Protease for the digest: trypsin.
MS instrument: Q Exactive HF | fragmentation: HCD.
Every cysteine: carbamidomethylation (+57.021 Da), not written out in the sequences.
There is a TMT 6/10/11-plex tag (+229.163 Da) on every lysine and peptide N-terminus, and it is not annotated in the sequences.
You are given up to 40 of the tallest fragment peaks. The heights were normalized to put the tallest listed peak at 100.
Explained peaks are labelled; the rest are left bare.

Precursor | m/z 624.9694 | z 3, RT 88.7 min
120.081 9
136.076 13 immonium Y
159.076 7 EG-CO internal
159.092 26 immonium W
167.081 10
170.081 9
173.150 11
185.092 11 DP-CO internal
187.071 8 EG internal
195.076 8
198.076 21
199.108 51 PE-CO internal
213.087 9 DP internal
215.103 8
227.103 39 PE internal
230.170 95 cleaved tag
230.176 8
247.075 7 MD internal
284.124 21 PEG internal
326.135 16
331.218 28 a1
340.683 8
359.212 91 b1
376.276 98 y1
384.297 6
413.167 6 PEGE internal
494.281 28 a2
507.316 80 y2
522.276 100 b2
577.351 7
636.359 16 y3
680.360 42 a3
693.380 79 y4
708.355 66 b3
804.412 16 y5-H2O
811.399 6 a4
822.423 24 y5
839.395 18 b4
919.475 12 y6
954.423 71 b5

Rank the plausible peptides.
EYWMDPEGEMK
Assignment confidence: 99%

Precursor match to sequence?
Theory gives m/z 624.9686; the error is then +1.3 ppm.